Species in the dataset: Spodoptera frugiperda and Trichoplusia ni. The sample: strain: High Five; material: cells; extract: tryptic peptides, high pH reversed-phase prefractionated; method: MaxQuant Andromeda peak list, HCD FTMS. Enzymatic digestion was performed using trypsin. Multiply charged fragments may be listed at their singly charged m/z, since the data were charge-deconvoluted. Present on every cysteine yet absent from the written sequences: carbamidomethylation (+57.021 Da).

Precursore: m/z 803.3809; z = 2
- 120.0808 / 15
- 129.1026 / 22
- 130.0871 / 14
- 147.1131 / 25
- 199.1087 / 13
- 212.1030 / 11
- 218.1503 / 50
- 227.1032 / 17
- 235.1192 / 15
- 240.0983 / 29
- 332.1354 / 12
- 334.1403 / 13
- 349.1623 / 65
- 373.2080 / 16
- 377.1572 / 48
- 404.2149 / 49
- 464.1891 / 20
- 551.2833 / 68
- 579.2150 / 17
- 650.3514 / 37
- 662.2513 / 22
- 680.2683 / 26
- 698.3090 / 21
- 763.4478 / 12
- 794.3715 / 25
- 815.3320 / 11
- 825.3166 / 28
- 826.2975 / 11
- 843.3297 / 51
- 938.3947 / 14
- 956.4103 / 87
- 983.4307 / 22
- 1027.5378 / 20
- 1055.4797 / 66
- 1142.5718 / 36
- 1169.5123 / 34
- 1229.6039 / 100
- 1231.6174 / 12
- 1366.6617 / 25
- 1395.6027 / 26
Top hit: [+27.9949]-NPHSDTYIVFGEAK 85%
PTMs: formylation on the N-terminus; Molecular formula: C72H104N18O24; Matched intensity: 85%; Neutral mass: 1604.747 Da; Order taken from the database: N1-P2, G11-E12
Labelled peaks: 1229.6039 (y11) | 956.4103 (b8) | 551.2833 (y5) | 1055.4797 (b9) | 349.1623 (a3) | 843.3297 (b7) | 218.1503 (y2) | 404.2149 (y4) | 377.1572 (b3) | 650.3514 (y6) | 1142.5718 (y10) | 240.0983 (b2) | 825.3166 (b7-H2O) | 680.2683 (b6) | 147.1131 (y1) | 1366.6617 (y12) | 794.3715 (precursor-H2O^2+) | 662.2513 (b6-H2O) | 129.1026 (y1-H2O) | 1027.5378 (y9) | 464.1891 (b4) | 579.2150 (b5) | 120.0808 (immonium F) | 235.1192 (internal PH) | 130.0871 (y1-NH3) | 938.3947 (b8-H2O) | 334.1403 (internal FGE) | 212.1030 (a2) | 815.3320 (a7) | 826.2975 (b7-NH3)